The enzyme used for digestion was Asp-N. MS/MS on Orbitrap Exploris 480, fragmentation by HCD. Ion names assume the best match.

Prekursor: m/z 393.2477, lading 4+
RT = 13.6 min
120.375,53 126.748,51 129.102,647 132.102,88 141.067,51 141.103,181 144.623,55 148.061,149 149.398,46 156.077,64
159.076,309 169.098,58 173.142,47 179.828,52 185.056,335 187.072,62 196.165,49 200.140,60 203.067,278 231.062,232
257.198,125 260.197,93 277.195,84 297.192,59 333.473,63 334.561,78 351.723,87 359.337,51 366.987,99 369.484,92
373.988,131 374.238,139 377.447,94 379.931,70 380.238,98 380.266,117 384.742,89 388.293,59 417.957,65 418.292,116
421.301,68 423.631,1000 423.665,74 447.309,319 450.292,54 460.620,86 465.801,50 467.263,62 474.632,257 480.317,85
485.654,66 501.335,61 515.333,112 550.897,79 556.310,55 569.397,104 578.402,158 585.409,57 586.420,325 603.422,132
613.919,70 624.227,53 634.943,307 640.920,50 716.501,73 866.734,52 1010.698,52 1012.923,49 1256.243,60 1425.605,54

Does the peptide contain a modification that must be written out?
The answer is no.

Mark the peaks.
132.102 = y1; 260.197 = y2; 388.293 = y3; 603.422 = y5; 716.501 = y6; 550.897 = y9²⁺; 586.420 = y10²⁺; 634.943 = y11²⁺; 423.631 = y11³⁺; 447.309 = y12³⁺; 485.654 = y13³⁺; 231.062 = b2; 585.409 = y5-H2O; 203.067 = a2; 297.192 = int(PAK)

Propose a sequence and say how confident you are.
DDAPAKKKLSKKKL - 99%

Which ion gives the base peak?
You are looking at y11³⁺ at m/z 423.631, which corresponds to the last 11 residues (PAKKKLSKKKL), charge 3+.